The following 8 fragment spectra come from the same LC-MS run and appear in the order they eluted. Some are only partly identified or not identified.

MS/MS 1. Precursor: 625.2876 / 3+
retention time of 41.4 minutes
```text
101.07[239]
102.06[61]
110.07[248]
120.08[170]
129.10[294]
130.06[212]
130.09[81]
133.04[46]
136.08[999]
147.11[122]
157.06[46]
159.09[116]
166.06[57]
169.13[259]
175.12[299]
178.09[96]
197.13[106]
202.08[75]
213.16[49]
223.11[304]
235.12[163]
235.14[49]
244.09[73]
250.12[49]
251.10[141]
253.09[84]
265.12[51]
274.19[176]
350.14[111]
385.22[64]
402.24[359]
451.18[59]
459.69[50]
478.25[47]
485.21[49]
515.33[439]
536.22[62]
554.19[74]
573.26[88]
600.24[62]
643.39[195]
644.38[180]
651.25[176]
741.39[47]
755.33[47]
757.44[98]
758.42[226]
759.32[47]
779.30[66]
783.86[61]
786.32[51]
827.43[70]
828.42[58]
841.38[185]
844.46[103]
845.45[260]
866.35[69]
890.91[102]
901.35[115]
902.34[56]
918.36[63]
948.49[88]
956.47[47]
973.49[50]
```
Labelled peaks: 175.12 [y1], 274.19 [y2], 402.24 [y3], 515.33 [y4], 644.38 [y5], 758.42 [y6], 845.45 [y7], 251.10 [b2], 485.21 [b4], 600.24 [b5], 786.32 [b6], 901.35 [b7], 451.18 [b7^2+], 385.22 [y3-17], 741.39 [y6-17], 827.43 [y7-18], 828.42 [y7-17], 956.47 [y8-17], 478.25 [y8-18^2+], 755.33 [y12-17^2+], 223.11 [a2], 202.08 [SN internal], 235.12 [PH internal], 244.09 [DQ internal], 253.09 [HD internal], 350.14 [PHD internal], 651.25 [PHDWD internal], 101.07 [Imm-Q], 110.07 [Imm-H], 136.08 [Imm-Y], 159.09 [Imm-W]
Candidate peptides:
1. YSPHDWDQSNQ(+0.98)LQVR 65%
2. YSPHDWDQSN(+0.98)QLQVR 35%
Same sequence; the site is what is uncertain.

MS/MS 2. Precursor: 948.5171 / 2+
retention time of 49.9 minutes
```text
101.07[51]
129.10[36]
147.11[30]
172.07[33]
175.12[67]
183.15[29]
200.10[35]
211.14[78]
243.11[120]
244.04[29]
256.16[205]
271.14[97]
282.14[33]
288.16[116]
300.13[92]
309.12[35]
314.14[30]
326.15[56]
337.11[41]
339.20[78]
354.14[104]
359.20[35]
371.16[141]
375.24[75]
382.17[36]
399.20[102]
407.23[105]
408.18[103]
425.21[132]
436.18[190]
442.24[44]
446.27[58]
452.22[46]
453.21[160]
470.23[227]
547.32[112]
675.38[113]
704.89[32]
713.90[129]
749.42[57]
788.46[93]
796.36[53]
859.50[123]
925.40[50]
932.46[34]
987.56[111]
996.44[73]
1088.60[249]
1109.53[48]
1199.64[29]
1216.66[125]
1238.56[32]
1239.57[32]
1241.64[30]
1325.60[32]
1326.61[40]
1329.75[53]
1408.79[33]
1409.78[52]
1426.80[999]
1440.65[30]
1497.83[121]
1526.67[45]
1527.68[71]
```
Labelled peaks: 175.12 [y1], 375.24 [y3], 446.27 [y4], 547.32 [y5], 675.38 [y6], 788.46 [y7], 859.50 [y8], 987.56 [y9], 1088.60 [y10], 1216.66 [y11], 1329.75 [y12], 1426.80 [y13], 713.90 [y13^2+], 1497.83 [y14], 749.42 [y14^2+], 271.14 [b3], 399.20 [b4], 470.23 [b5], 1199.64 [y11-17], 1408.79 [y13-18], 1409.78 [y13-17], 704.89 [y13-18^2+], 382.17 [b4-17], 452.22 [b5-18], 453.21 [b5-17], 129.10 [a2], 442.24 [a5], 172.07 [GN internal], 183.15 [PL-28 internal], 200.10 [QA internal], 211.14 [PL internal], 243.11 [NQ internal], 300.13 [GNQ internal], 314.14 [NQA internal], 339.20 [PLQ internal], 371.16 [GNQA internal], 101.07 [Imm-Q]
Candidate peptides:
1. VGNQAPLQTQALQTASLR 99%

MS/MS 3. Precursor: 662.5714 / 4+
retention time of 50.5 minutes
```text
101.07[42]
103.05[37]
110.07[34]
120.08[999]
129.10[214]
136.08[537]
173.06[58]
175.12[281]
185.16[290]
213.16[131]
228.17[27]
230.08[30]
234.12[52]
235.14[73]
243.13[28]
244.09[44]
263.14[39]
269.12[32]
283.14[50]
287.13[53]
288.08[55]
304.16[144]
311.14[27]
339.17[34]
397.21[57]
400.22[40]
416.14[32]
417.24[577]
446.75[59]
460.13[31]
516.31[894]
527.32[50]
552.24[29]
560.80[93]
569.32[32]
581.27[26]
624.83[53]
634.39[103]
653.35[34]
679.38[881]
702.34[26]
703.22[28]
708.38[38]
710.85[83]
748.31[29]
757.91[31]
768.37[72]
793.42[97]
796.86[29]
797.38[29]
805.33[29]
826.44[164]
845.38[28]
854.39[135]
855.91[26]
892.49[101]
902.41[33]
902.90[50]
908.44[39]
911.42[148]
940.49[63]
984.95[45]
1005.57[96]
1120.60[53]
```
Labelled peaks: 175.12 [y1], 304.16 [y2], 417.24 [y3], 516.31 [y4], 679.38 [y5], 826.44 [y6], 940.49 [y7], 213.16 [b2], 527.32 [b5], 793.42 [b7], 397.21 [b7^2+], 892.49 [b8], 446.75 [b8^2+], 1005.57 [b9], 1120.60 [b10], 560.80 [b10^2+], 624.83 [b11^2+], 653.35 [b12^2+], 710.85 [b13^2+], 768.37 [b14^2+], 854.39 [b16^2+], 911.42 [b17^2+], 984.95 [b18^2+], 287.13 [y2-17], 400.22 [y3-17], 702.34 [b13-17^2+], 902.41 [b17-18^2+], 902.90 [b17-17^2+], 185.16 [a2], 173.06 [GD internal], 228.17 [VK internal], 230.08 [DN internal], 235.14 [YV-28 internal], 243.13 [IE internal], 244.09 [DQ internal], 263.14 [YV internal], 283.14 [FY-28 internal], 288.08 [GDD internal], 311.14 [FY internal], 416.14 [DQGD internal], 101.07 [Imm-Q], 110.07 [Imm-H], 120.08 [Imm-F], 136.08 [Imm-Y]
Candidate peptides:
1. IVKADEHVIDQGDDGDNFYVIER 99%

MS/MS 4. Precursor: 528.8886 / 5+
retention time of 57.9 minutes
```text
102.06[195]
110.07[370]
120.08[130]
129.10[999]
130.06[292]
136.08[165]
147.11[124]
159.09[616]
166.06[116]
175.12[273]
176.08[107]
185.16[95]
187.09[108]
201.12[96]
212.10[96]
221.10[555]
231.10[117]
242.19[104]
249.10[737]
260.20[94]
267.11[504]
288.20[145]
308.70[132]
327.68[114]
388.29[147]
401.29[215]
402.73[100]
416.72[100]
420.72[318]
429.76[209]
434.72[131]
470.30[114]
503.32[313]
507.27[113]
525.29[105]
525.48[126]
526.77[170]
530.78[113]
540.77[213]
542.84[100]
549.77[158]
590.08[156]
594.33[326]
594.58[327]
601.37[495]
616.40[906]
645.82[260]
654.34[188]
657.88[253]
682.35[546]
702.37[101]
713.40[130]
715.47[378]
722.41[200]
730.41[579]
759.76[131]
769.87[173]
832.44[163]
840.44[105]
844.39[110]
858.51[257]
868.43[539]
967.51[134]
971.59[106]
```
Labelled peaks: 175.12 [y1], 288.20 [y2], 401.29 [y3], 601.37 [y5], 730.41 [y6], 858.51 [y7], 429.76 [y7^2+], 971.59 [y8], 542.84 [y9^2+], 657.88 [y11^2+], 722.41 [y12^2+], 759.76 [y19^3+], 267.11 [b2], 549.77 [b9^2+], 713.40 [y12-18^2+], 249.10 [b2-18], 540.77 [b9-18^2+], 769.87 [b13-18^2+], 102.06 [a1], 525.29 [parent-18^5+], 525.48 [parent-17^5+], 110.07 [Imm-H]
Candidate peptides:
1. EHPNLVRDHVETELLKEAELIR 99%

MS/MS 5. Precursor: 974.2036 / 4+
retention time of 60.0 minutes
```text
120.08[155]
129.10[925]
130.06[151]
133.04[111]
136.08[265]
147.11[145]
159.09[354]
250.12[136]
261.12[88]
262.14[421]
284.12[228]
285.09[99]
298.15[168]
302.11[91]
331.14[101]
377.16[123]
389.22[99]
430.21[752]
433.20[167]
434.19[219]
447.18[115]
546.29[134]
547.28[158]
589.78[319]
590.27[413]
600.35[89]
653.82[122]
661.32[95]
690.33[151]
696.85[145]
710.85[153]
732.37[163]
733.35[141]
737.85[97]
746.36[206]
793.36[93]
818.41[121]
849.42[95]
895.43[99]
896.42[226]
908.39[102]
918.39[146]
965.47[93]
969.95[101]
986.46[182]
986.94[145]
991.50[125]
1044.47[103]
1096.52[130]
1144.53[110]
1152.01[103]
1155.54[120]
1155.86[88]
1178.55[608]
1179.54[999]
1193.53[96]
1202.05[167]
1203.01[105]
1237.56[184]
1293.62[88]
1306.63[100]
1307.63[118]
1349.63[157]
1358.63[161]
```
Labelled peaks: 147.11 [y1], 262.14 [y2], 377.16 [y3], 434.19 [y4], 547.28 [y5], 733.35 [y6], 896.42 [y7], 1179.54 [y10], 590.27 [y10^2+], 1349.63 [y12], 986.46 [y17^2+], 1202.05 [y21^2+], 1237.56 [y22^2+], 1155.54 [y31^3+], 430.21 [b3], 690.33 [b5], 818.41 [b6], 661.32 [b11^2+], 710.85 [b12^2+], 746.36 [b13^2+], 129.10 [y1-18], 1193.53 [y21-17^2+], 298.15 [b2-17], 737.85 [b13-17^2+], 895.43 [b16-18^2+], 969.95 [parent-17^4+], 261.12 [PY internal], 284.12 [PGE internal], 302.11 [WD internal], 331.14 [C(+57.02)GL internal], 389.22 [PYK internal], 447.18 [PGEY internal], 120.08 [Imm-F], 133.04 [Imm-C(cam)], 136.08 [Imm-Y], 159.09 [Imm-W]
Candidate peptides:
1. KWDPYKQGFGNVATNTDGKNYC(+57.02)GLPGEYWLGN(+0.98)DK 85%

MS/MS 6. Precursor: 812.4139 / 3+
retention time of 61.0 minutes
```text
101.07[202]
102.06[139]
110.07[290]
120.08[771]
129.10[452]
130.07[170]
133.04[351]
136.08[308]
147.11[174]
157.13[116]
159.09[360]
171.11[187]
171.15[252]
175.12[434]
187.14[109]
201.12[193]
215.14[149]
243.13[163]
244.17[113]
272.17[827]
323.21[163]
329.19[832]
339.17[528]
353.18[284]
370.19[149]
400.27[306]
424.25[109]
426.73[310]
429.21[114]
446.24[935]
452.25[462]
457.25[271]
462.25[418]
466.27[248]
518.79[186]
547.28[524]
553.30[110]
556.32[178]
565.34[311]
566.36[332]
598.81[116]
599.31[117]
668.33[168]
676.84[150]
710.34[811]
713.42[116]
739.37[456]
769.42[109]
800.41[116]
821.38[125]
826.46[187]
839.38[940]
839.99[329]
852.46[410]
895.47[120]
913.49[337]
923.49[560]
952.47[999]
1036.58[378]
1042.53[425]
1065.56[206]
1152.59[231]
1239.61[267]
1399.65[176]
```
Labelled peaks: 175.12 [y1], 446.24 [y4], 547.28 [y5], 710.34 [y6], 952.47 [y8], 1065.56 [y9], 1152.59 [y10], 1239.61 [y11], 1399.65 [y12], 668.33 [b6], 739.37 [b7], 370.19 [b7^2+], 852.46 [b8], 426.73 [b8^2+], 923.49 [b9], 462.25 [b9^2+], 1036.58 [b10], 518.79 [b10^2+], 598.81 [b11^2+], 429.21 [y4-17], 821.38 [y7-18], 676.84 [b13-18^2+], 201.12 [SL internal], 215.14 [LE-28 internal], 243.13 [LE internal], 102.06 [Imm-E], 133.04 [Imm-C(cam)], 136.08 [Imm-Y], 599.31 [b11^2+ iso1]
Candidate peptides:
1. SRTPPEAIALC(+57.02)SSLLEYTPSSR 99%

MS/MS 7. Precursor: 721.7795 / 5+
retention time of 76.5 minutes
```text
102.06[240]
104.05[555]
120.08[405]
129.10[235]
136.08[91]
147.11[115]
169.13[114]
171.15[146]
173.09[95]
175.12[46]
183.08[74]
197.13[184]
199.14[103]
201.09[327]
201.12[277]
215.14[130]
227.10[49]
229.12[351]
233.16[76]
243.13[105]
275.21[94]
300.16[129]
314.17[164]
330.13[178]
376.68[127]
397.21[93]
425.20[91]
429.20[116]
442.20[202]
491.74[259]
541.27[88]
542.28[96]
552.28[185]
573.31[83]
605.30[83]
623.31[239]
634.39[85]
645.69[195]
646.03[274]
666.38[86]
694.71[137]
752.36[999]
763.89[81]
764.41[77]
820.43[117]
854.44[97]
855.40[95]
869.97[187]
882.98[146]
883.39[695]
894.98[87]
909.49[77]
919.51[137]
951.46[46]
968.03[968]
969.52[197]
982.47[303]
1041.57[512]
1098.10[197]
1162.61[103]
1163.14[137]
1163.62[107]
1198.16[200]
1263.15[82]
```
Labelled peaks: 147.11 [y1], 275.21 [y2], 666.38 [y5], 909.49 [y7], 763.89 [y12^2+], 820.43 [y13^2+], 869.97 [y14^2+], 919.51 [y15^2+], 968.03 [y16^2+], 645.69 [y16^3+], 1041.57 [y17^2+], 694.71 [y17^3+], 1098.10 [y18^2+], 1162.61 [y19^2+], 1198.16 [y20^2+], 552.28 [b5], 623.31 [b6], 752.36 [b7], 376.68 [b7^2+], 883.39 [b8], 442.20 [b8^2+], 982.47 [b9], 491.74 [b9^2+], 541.27 [b10^2+], 129.10 [y1-18], 605.30 [b6-18], 855.40 [a8], 169.13 [PV-28 internal], 171.15 [VV-28 internal], 173.09 [AE-28 internal], 183.08 [AE-18 internal], 197.13 [PV internal], 199.14 [VV internal], 201.09 [AE internal], 201.12 [DL-28 internal], 215.14 [LT internal], 229.12 [DL internal], 243.13 [EI internal], 300.16 [DLA internal], 314.17 [LAE internal], 330.13 [EAE internal], 429.20 [DLAE internal], 102.06 [Imm-E], 104.05 [Imm-M], 120.08 [Imm-F], 136.08 [Imm-Y], 646.03 [y16^3+ iso1]
Candidate peptides:
1. HSVDLAEMVVEAEIFPVVLTC(+57.02)LKDKDEYVKK 99%

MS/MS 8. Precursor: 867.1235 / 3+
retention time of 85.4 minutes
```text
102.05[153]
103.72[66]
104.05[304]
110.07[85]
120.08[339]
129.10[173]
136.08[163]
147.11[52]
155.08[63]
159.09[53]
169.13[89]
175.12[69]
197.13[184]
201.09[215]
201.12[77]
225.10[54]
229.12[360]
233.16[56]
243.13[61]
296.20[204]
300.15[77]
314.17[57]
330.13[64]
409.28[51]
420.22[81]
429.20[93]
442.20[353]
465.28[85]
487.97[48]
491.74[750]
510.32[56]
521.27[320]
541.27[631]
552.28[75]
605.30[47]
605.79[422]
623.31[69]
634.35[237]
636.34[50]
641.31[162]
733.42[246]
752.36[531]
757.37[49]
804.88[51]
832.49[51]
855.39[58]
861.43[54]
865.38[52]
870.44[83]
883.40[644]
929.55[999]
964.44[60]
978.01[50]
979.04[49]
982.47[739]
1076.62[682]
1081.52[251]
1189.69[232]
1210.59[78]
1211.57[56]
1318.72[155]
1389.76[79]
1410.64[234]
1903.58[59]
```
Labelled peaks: 147.11 [y1], 420.22 [y3], 521.27 [y4], 634.35 [y5], 733.42 [y6], 832.49 [y7], 929.55 [y8], 465.28 [y8^2+], 1076.62 [y9], 1189.69 [y10], 1389.76 [y12], 225.10 [b2], 552.28 [b5], 623.31 [b6], 752.36 [b7], 883.40 [b8], 442.20 [b8^2+], 982.47 [b9], 491.74 [b9^2+], 1081.52 [b10], 541.27 [b10^2+], 1210.59 [b11], 605.79 [b11^2+], 641.31 [b12^2+], 1410.64 [b13], 129.10 [y1-18], 605.30 [b6-18], 865.38 [b8-18], 964.44 [b9-18], 861.43 [parent-17^3+], 169.13 [PV-28 internal], 197.13 [PV internal], 201.09 [AE internal], 201.12 [DL-28 internal], 229.12 [DL internal], 243.13 [EI internal], 296.20 [PVV internal], 300.15 [DLA internal], 314.17 [LAE internal], 330.13 [EAE internal], 409.28 [PVVL internal], 429.20 [DLAE internal], 510.32 [PVVLT internal], 102.05 [Imm-E], 104.05 [Imm-M], 110.07 [Imm-H], 120.08 [Imm-F]
Candidate peptides:
1. HSVDLAEMVVEAEIFPVVLTC(+57.02)LK 99%

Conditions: The sample material stems from Homo sapiens. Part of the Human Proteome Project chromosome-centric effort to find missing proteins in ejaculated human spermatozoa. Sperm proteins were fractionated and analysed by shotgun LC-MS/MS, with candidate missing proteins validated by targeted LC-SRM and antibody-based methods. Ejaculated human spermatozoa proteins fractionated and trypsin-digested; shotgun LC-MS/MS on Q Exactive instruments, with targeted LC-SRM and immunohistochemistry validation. The sample: material: ejaculated spermatozoa. Protein digestion was performed with trypsin. The fragments were produced by HCD.